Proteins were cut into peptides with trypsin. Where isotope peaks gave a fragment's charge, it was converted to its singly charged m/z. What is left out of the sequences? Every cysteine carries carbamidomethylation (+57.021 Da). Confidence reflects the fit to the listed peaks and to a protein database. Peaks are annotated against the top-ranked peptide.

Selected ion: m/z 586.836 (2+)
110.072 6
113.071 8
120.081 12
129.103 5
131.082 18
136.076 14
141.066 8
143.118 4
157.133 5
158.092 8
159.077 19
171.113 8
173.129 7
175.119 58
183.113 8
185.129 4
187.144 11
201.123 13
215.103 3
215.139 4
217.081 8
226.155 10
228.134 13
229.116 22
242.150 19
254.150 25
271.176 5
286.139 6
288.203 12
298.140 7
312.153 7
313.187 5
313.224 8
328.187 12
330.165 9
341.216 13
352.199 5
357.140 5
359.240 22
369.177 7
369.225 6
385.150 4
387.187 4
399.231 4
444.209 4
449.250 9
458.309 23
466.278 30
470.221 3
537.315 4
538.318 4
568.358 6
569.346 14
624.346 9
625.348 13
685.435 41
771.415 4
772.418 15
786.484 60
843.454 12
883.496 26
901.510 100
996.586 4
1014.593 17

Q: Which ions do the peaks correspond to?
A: {"131.082": "a2", "141.066": "b2-18", "143.118": "internal VA-28", "157.133": "internal AL-28", "158.092": "y1-17", "159.077": "b2", "171.113": "internal VA", "173.129": "internal TV-28", "175.119": "y1", "183.113": "internal TV-18", "185.129": "internal AL", "187.144": "internal TI-28", "201.123": "internal TV", "215.139": "internal TI", "217.081": "internal DT", "228.134": "internal VQ", "229.116": "internal ID", "254.150": "b3-18", "271.176": "y2-17", "288.203": "y2", "312.153": "internal TID-18", "330.165": "internal TID", "359.240": "y3", "369.177": "b4-18", "387.187": "b4", "444.209": "internal DTVQ", "458.309": "y4", "470.221": "b5-18", "569.346": "y5-17", "685.435": "y6", "786.484": "y7", "883.496": "y8-18", "901.510": "y8", "996.586": "y9-18", "1014.593": "y9"}

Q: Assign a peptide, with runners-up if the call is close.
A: GTIDTVQVALR
Confidence: 99%

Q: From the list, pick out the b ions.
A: b2 and b4.

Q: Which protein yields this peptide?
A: SFRICE_011331 (SFRICE_011331, A0A2H1WQ29, Spodoptera frugiperda), residues 8 to 18; the same sequence is also encoded elsewhere (other genes: 2).